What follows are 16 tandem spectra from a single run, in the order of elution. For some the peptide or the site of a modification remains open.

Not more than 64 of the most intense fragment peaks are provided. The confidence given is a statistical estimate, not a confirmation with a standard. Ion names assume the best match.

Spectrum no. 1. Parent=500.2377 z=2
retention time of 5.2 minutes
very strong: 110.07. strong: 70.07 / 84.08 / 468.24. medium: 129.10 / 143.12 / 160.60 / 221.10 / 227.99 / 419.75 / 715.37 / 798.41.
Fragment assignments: [(70.07, "imm P"), (110.07, "imm H"), (221.10, "b2-CH4SO"), (468.24, "precursor-CH4SO^2"), (715.37, "y7"), (798.41, "y8-CH4SO")]
Likeliest peptide: HM[+15.9949]AESGPVR (confidence 60%)

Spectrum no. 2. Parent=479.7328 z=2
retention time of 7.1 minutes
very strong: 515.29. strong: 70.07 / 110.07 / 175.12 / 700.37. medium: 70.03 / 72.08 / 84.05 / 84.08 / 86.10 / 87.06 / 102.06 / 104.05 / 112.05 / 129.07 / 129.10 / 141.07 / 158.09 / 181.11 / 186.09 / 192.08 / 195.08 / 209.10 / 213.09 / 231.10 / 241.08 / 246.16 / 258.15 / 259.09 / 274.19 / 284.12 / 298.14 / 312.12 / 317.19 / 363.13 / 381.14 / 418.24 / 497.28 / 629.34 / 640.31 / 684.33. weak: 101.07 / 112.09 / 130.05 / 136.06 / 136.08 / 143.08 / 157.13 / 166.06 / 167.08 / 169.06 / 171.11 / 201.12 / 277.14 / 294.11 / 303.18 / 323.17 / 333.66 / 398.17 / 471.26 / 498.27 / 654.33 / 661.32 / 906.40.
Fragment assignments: [(70.07, "imm P"), (84.05, "imm E-H2O"), (87.06, "imm N"), (102.06, "a1"), (112.09, "imm R-NH3"), (143.08, "internal AA"), (158.09, "y1-NH3"), (175.12, "y1"), (186.09, "internal AN"), (231.10, "a2"), (241.08, "b2-H2O"), (246.16, "y2"), (258.15, "y5^2"), (259.09, "b2"), (312.12, "b3-H2O"), (317.19, "y3"), (418.24, "y4"), (497.28, "y5-H2O"), (498.27, "y5-NH3"), (515.29, "y5"), (629.34, "y6"), (700.37, "y7")]
Likeliest peptide: EEANPTAAR (confidence 99%)
Modified residues: none | Chemical formula: C38H63N13O16 | Intensity explained: 60%

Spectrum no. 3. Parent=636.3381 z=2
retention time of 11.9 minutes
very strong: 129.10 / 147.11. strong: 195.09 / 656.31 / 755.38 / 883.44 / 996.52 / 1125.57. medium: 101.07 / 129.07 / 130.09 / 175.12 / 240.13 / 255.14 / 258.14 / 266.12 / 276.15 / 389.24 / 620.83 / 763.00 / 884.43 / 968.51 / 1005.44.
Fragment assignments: [(101.07, "imm Q"), (129.10, "y1-H2O"), (130.09, "y1-NH3"), (147.11, "y1"), (258.14, "y2-H2O"), (276.15, "y2"), (389.24, "y3"), (656.31, "b5"), (755.38, "b6"), (883.44, "b7"), (996.52, "b8"), (1125.57, "b9")]
Likeliest peptide: RQQNEVQLEK (confidence 99%)
Modified residues: none | Chemical formula: C52H90N18O19 | Intensity explained: 71%

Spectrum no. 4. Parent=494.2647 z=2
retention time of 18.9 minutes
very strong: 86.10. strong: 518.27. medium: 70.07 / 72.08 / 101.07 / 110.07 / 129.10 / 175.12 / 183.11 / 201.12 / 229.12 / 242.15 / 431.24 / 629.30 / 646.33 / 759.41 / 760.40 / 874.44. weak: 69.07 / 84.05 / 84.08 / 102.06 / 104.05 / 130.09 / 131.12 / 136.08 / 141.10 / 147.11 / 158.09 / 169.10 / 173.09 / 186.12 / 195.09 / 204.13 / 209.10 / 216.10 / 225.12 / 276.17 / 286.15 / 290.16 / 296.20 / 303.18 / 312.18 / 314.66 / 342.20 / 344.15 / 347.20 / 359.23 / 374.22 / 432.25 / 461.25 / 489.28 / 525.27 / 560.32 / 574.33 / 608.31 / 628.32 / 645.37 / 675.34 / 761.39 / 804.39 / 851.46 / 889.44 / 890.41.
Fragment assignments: [(84.05, "imm Q-NH3"), (86.10, "imm L/I"), (101.07, "imm Q"), (158.09, "y1-NH3"), (175.12, "y1"), (201.12, "a2"), (216.10, "internal QS"), (229.12, "b2"), (242.15, "internal IQ"), (286.15, "y2-NH3"), (303.18, "y2"), (314.66, "y6-H2O^2"), (342.20, "b3"), (374.22, "y3"), (431.24, "y4"), (518.27, "y5"), (628.32, "y6-H2O"), (629.30, "y6-NH3"), (646.33, "y6"), (759.41, "y7"), (874.44, "y8")]
Likeliest peptide: LDIQSGAQR (confidence 99%)
Modified residues: none | Chemical formula: C40H70N14O15 | Intensity explained: 63%
Looks chimeric with: VEDALNATR, charge 2, m/z 494.76; its peaks: y2 276.17, y3 347.20, y4 461.25, y5 574.33, y6 645.37, y7 760.40, y8 889.44

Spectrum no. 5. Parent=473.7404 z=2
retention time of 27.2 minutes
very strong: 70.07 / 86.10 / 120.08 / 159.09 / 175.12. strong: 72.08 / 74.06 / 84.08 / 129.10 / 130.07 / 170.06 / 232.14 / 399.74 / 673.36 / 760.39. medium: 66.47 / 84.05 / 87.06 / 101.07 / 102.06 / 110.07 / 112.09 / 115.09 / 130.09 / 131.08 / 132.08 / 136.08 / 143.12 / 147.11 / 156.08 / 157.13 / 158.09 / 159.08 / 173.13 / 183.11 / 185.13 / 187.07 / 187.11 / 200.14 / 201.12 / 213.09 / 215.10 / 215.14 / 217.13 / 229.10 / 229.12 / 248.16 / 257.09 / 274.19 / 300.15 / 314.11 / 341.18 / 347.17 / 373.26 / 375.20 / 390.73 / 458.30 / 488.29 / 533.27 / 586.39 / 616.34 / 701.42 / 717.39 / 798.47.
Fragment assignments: [(72.08, "imm V"), (84.05, "imm Q-NH3"), (101.07, "imm Q"), (112.09, "imm R-NH3"), (158.09, "y1-NH3"), (159.09, "imm W"), (175.12, "y1"), (274.19, "y2"), (373.26, "y3"), (488.29, "y4"), (616.34, "y5"), (673.36, "y6"), (760.39, "y7")]
Likeliest peptide: WSGQDVVR (confidence 99%)
Modified residues: none | Chemical formula: C41H63N13O13 | Intensity explained: 30%

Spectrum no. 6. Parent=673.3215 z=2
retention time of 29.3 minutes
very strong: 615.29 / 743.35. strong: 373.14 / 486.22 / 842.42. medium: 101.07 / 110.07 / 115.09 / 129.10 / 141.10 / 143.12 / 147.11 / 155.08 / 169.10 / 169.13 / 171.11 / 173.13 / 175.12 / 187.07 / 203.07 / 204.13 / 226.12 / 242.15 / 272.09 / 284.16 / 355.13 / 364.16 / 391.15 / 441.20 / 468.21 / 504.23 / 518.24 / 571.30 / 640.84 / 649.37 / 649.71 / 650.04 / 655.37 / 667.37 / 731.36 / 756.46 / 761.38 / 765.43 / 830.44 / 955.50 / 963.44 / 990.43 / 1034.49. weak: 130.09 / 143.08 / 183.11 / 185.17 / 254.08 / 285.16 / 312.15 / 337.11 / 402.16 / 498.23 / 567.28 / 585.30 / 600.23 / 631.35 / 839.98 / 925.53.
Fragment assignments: [(129.10, "y1-H2O"), (130.09, "y1-NH3"), (143.12, "internal VA-CO"), (147.11, "y1"), (155.08, "internal GP"), (171.11, "internal VA"), (203.07, "b2"), (204.13, "y2"), (226.12, "internal AGP"), (272.09, "b3-H2O"), (364.16, "y3"), (373.14, "b4-H2O"), (391.15, "b4"), (486.22, "b5-H2O"), (504.23, "b5"), (518.24, "y5"), (615.29, "y6"), (731.36, "b8"), (743.35, "y8"), (842.42, "y9"), (955.50, "y10")]
Likeliest peptide: DSSTLVAGPPGC[+57.0215]GK (confidence 99%)
Modified residues: carbamidomethylation on C12 | Chemical formula: C55H92N16O21S | Intensity explained: 57%

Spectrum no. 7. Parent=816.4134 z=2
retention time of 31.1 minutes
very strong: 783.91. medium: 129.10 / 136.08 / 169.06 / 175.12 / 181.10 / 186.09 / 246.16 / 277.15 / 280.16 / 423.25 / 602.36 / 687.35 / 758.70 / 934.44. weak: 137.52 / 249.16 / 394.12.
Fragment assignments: [(136.08, "imm Y"), (175.12, "y1"), (246.16, "y2"), (934.44, "b9")]
Likeliest peptide: VVGYDISEAMLAHAR (confidence 60%)

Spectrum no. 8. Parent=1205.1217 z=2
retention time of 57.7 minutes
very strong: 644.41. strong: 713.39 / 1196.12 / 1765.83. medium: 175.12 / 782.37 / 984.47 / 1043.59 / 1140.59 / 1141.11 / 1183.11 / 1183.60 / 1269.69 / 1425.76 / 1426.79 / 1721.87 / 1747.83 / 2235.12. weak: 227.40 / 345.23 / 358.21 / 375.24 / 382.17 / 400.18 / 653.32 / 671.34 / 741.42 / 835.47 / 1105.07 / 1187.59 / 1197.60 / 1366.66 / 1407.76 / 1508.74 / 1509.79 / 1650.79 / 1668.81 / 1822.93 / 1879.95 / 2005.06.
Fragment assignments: [(175.12, "y1"), (358.21, "y3-NH3"), (375.24, "y3"), (382.17, "b5-H2O"), (400.18, "b5"), (644.41, "y6"), (653.32, "b8-H2O"), (671.34, "b8"), (713.39, "y13^2"), (741.42, "y7-H2O"), (984.47, "b11"), (1043.59, "y10"), (1105.07, "y22^2"), (1140.59, "y23^2"), (1196.12, "precursor-H2O^2"), (1269.69, "y12"), (1366.66, "b14"), (1407.76, "y13-H2O"), (1425.76, "y13"), (1650.79, "b17"), (1721.87, "y16-NH3"), (1747.83, "b18-H2O"), (1765.83, "b18"), (1822.93, "y17-NH3"), (1879.95, "y18-NH3"), (2235.12, "b23")]
Likeliest peptide: EAGAALGTPTDRPEVQGDGVLSIR (confidence 90%)
Modified residues: none | Chemical formula: C101H169N31O37 | Intensity explained: 85%

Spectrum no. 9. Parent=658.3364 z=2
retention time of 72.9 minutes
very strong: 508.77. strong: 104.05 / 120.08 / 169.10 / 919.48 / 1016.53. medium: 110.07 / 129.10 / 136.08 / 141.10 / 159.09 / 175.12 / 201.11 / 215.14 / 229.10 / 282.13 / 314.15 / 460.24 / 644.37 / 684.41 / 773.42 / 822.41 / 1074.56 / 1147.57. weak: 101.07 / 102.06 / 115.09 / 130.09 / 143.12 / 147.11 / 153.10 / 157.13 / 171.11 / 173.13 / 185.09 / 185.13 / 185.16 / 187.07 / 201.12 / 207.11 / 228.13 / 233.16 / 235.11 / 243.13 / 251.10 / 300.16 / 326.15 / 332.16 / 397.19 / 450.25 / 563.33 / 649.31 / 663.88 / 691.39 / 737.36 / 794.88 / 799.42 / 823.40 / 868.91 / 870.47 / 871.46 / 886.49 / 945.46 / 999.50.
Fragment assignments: [(101.07, "imm Q"), (104.05, "imm M"), (120.08, "imm F"), (141.10, "a2"), (169.10, "b2"), (175.12, "y1"), (201.11, "internal PM-CO"), (229.10, "internal PM"), (282.13, "b3-H2O"), (326.15, "internal PMP"), (397.19, "b4"), (450.25, "y3"), (460.24, "y7^2"), (508.77, "y8^2"), (563.33, "y4"), (691.39, "y5"), (919.48, "y7"), (999.50, "y8-NH3"), (1016.53, "y8"), (1147.57, "y9")]
Likeliest peptide: APMPPMQLFQR (confidence 99%)
Modified residues: none | Chemical formula: C59H94N16O14S2 | Intensity explained: 66%

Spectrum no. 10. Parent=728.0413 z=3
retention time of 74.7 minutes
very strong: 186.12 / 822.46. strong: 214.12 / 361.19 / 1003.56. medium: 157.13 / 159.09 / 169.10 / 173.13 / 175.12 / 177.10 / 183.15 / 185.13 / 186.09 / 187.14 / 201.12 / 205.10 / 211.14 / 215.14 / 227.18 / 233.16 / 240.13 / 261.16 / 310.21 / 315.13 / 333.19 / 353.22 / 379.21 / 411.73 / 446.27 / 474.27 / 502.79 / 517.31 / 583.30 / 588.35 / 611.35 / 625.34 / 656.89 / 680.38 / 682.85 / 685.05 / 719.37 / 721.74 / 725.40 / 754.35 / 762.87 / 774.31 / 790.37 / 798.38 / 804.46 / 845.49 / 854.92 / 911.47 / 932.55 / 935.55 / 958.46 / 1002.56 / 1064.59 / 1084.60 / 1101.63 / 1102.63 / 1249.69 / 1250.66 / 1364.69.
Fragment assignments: [(157.13, "internal LA-CO"), (175.12, "y1"), (183.15, "internal LP-CO"), (185.13, "internal LA"), (186.09, "internal GQ"), (186.12, "a2"), (211.14, "internal LP"), (214.12, "b2"), (227.18, "internal LL"), (233.16, "internal FL-CO"), (261.16, "internal FL"), (315.13, "internal GQE"), (333.19, "y3"), (361.19, "b3"), (411.73, "y8^2"), (446.27, "y4"), (474.27, "b4"), (517.31, "y5"), (588.35, "y6"), (625.34, "y12^2"), (682.85, "y13^2"), (725.40, "y7"), (754.35, "y14-NH3^2"), (762.87, "y14^2"), (798.38, "y15^2"), (804.46, "y8-H2O"), (822.46, "y8"), (854.92, "y16^2"), (911.47, "y17^2"), (935.55, "y9"), (1064.59, "y10"), (1364.69, "y13")]
Likeliest peptide: NVFLLAC[+57.0215]DGQELPHAAIASR (confidence 99%)
Modified residues: carbamidomethylation on C7 | Chemical formula: C95H152N28O29S | Intensity explained: 69%

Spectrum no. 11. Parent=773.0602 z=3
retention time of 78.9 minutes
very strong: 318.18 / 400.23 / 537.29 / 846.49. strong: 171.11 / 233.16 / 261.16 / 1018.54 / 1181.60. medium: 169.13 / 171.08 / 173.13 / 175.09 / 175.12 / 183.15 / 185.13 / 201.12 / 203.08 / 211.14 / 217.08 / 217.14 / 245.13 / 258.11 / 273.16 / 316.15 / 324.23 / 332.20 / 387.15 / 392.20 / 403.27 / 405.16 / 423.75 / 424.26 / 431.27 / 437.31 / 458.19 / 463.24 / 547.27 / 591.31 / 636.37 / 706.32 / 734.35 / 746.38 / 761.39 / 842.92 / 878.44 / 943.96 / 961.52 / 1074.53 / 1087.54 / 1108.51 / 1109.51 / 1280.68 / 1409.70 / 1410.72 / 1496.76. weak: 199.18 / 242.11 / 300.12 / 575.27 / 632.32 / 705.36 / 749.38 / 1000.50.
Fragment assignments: [(171.11, "b2"), (175.09, "internal MA-CO"), (175.12, "y1"), (183.15, "internal PL-CO"), (203.08, "internal MA"), (211.14, "internal PL"), (217.08, "internal SE"), (217.14, "internal LM-CO"), (233.16, "internal FL-CO"), (245.13, "internal LM"), (261.16, "internal FL"), (316.15, "internal SEV"), (318.18, "b3"), (392.20, "internal FLM"), (400.23, "y3"), (403.27, "a4"), (405.16, "internal STSE"), (423.75, "y7^2"), (431.27, "b4"), (463.24, "internal FLMA"), (537.29, "y4"), (591.31, "y10^2"), (705.36, "y12^2"), (749.38, "y20^3"), (842.92, "y15^2"), (846.49, "y7"), (878.44, "y16^2"), (943.96, "y17^2"), (961.52, "y8"), (1000.50, "y18^2"), (1018.54, "y9"), (1181.60, "y10"), (1280.68, "y11"), (1409.70, "y12"), (1496.76, "y13")]
Likeliest peptide: AVFLMASTSEVYGDPLVHPQR (confidence 99%)
Modified residues: none | Chemical formula: C104H161N27O31S | Intensity explained: 77%

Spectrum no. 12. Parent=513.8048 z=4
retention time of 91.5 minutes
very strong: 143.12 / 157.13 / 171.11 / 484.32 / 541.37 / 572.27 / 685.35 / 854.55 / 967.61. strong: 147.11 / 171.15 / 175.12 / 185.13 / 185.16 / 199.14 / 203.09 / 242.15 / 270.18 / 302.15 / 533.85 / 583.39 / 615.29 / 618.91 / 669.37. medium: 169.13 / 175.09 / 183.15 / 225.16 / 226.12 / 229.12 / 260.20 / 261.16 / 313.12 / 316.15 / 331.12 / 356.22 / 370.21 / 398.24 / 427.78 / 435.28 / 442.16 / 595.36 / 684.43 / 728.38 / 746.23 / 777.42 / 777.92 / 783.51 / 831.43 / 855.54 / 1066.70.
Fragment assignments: [(147.11, "y1"), (242.15, "b2"), (260.20, "y2"), (270.18, "internal AVV"), (302.15, "internal MAV"), (316.15, "internal SDI"), (331.12, "internal QSD"), (370.21, "b3"), (398.24, "internal VLAN"), (427.78, "y8^2"), (484.32, "y9^2"), (533.85, "y10^2"), (541.37, "y5"), (572.27, "b5"), (583.39, "y11^2"), (618.91, "y12^2"), (684.43, "y13^2"), (685.35, "b6"), (783.51, "y7"), (854.55, "y8"), (1066.70, "y10")]
Likeliest peptide: LQQSDIMAVVLANKPAIIK (confidence 99%)
Modified residues: none | Chemical formula: C92H162N24O26S | Intensity explained: 47%

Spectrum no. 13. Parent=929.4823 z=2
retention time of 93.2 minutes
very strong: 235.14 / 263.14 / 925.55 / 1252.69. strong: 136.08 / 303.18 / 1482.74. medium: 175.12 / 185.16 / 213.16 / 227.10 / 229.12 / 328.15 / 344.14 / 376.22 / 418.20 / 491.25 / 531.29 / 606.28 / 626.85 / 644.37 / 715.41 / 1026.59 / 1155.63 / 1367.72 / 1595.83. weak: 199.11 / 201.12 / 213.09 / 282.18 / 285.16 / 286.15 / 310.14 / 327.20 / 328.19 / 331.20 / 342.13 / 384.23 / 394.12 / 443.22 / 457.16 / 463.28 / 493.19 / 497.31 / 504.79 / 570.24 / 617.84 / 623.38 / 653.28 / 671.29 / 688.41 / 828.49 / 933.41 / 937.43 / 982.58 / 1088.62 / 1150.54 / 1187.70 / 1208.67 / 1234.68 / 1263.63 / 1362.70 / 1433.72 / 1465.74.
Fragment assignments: [(136.08, "imm Y"), (175.12, "y1"), (199.11, "internal TP"), (201.12, "internal ID-CO"), (213.09, "internal DP"), (227.10, "internal PE"), (229.12, "internal ID"), (235.14, "a2"), (263.14, "b2"), (282.18, "internal PLA"), (286.15, "y2-NH3"), (303.18, "y2"), (310.14, "internal PET-H2O"), (328.15, "internal PET"), (328.19, "internal VID"), (342.13, "internal DPE"), (344.14, "internal IDD"), (376.22, "b3"), (418.20, "y3"), (443.22, "internal VIDD"), (457.16, "internal DDPE"), (463.28, "y8^2"), (491.25, "b4"), (504.79, "y9-H2O^2"), (531.29, "y4"), (606.28, "b5"), (617.84, "y11-H2O^2"), (623.38, "internal PLALLD"), (626.85, "y11^2"), (644.37, "y5"), (715.41, "y6"), (828.49, "y7"), (925.55, "y8"), (933.41, "b8"), (1026.59, "y9"), (1155.63, "y10"), (1234.68, "y11-H2O"), (1252.69, "y11"), (1367.72, "y12"), (1482.74, "y13"), (1595.83, "y14")]
Likeliest peptide: YVIDDPETPLALLDQR (confidence 99%)
Modified residues: none | Chemical formula: C83H132N20O28 | Intensity explained: 91%
Looks chimeric with: LVGGVAVINVGAATETEMK, charge 2, m/z 930.00; its peaks: b2 213.16, b4 327.20, b6 497.31, y9 937.43, y11 1150.54, y12 1263.63, y13 1362.70

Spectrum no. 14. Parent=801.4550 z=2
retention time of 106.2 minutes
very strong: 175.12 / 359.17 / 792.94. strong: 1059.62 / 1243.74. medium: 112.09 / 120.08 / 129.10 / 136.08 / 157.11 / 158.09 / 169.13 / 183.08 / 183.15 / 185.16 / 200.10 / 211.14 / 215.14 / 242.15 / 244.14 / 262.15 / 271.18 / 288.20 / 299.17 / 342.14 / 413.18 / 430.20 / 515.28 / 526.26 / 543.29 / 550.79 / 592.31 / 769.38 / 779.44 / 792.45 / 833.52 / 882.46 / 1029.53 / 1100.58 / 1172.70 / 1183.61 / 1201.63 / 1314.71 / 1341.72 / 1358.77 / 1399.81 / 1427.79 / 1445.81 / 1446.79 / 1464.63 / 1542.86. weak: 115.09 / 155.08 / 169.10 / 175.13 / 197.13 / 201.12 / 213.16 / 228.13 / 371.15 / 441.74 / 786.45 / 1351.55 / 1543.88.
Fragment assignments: [(112.09, "imm R-NH3"), (120.08, "imm F"), (157.11, "y1-H2O"), (158.09, "y1-NH3"), (175.12, "y1"), (183.15, "internal LP-CO"), (197.13, "internal TL-H2O"), (211.14, "internal LP"), (215.14, "internal TL"), (244.14, "b2"), (271.18, "y2-NH3"), (288.20, "y2"), (342.14, "b3-NH3"), (359.17, "b3"), (413.18, "b4-NH3"), (430.20, "b4"), (441.74, "b8^2"), (515.28, "b9^2"), (526.26, "b5-NH3"), (543.29, "b5"), (550.79, "b10^2"), (592.31, "b11-H2O^2"), (769.38, "b7"), (792.45, "precursor-H2O^2"), (792.94, "precursor-NH3^2"), (833.52, "y7"), (882.46, "b8"), (1029.53, "b9"), (1059.62, "y9"), (1100.58, "b10"), (1172.70, "y10"), (1183.61, "b11-H2O"), (1201.63, "b11"), (1243.74, "y11"), (1314.71, "b12"), (1358.77, "y12"), (1427.79, "b13"), (1445.81, "y13")]
Likeliest peptide: RSDALPELFATLLR (confidence 99%)
Modified residues: none | Chemical formula: C72H120N20O21 | Intensity explained: 79%

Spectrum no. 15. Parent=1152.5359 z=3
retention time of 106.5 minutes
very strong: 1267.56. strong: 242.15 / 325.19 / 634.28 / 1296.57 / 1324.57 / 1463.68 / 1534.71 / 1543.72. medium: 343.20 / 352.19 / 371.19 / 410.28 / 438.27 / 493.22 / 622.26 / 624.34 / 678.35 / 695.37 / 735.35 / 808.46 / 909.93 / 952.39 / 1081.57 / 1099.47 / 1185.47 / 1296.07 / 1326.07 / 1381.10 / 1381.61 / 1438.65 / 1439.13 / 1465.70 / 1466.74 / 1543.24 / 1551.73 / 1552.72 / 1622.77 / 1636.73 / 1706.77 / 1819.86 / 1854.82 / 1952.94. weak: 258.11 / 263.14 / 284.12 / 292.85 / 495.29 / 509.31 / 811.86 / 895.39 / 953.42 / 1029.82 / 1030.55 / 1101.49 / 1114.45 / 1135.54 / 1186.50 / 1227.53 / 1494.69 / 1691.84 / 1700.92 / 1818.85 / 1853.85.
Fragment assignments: [(242.15, "b3"), (284.12, "internal GEP"), (325.19, "internal PLN"), (343.20, "a4"), (371.19, "b4"), (438.27, "internal PLNL"), (493.22, "y4"), (495.29, "internal PLNLG"), (622.26, "y5"), (634.28, "y11^2"), (678.35, "b7-NH3"), (695.37, "b7"), (735.35, "y6"), (808.46, "b8"), (895.39, "y7"), (952.39, "y8"), (1099.47, "y9"), (1267.56, "y11"), (1296.07, "y23^2"), (1296.57, "y23^2 M+1"), (1324.57, "y24^2"), (1381.10, "y25^2"), (1381.61, "y25^2 M+1"), (1463.68, "y13"), (1465.70, "b14"), (1494.69, "y27^2"), (1534.71, "y14"), (1543.24, "y28^2"), (1552.72, "b30-NH3^2"), (1706.77, "y16"), (1853.85, "y17")]
Likeliest peptide: AIGEPLNLGPGWMEHFGDAPVPAFGC[+57.0215]IEGTC[+57.0215]R (confidence 99%)
Modified residues: carbamidomethylation on C26 and carbamidomethylation on C31 | Chemical formula: C153H227N41O45S3 | Intensity explained: 70%

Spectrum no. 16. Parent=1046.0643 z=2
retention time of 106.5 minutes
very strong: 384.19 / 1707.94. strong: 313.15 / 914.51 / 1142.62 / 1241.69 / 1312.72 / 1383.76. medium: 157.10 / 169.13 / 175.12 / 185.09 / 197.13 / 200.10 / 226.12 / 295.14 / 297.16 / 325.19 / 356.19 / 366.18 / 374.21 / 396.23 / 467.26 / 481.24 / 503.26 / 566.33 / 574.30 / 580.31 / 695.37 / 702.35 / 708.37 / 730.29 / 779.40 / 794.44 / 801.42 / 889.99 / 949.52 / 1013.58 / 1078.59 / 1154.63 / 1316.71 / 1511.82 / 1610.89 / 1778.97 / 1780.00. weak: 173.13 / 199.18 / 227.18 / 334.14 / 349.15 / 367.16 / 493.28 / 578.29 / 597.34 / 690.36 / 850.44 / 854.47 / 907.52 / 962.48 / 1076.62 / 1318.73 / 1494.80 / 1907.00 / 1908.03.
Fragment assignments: [(157.10, "a2"), (169.13, "internal PV-CO"), (175.12, "y1"), (185.09, "b2"), (197.13, "internal PV"), (200.10, "internal QA"), (226.12, "internal PQ"), (295.14, "b3-H2O"), (297.16, "internal PQA"), (313.15, "b3"), (325.19, "internal PVQ"), (356.19, "a4"), (366.18, "b4-H2O"), (367.16, "b4-NH3"), (374.21, "y3"), (384.19, "b4"), (396.23, "internal QAPV"), (467.26, "internal PVQAA"), (481.24, "b5"), (493.28, "internal PQAPV"), (503.26, "y4"), (566.33, "internal PVQAAV"), (574.30, "y5"), (580.31, "b6"), (690.36, "b7-H2O"), (702.35, "y6"), (708.37, "b7"), (779.40, "b8"), (801.42, "y7"), (850.44, "b9"), (854.47, "y16^2"), (889.99, "y17^2"), (914.51, "y8"), (949.52, "b10"), (1013.58, "y9"), (1142.62, "y10"), (1241.69, "y11"), (1312.72, "y12"), (1383.76, "y13"), (1494.80, "y14-NH3"), (1511.82, "y14"), (1610.89, "y15"), (1707.94, "y16"), (1778.97, "y17")]
Likeliest peptide: SPQAPVQAAVEVLVQAEQAR (confidence 99%)
Modified residues: none | Chemical formula: C90H151N27O30 | Intensity explained: 90%

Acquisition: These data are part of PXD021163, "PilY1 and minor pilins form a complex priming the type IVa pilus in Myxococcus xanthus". Sample from Myxococcus xanthus DK 1622. The sample: strain: DK1622 derivative. The protein sample was treated with trypsin for digestion. Instrument of acquisition: Q Exactive.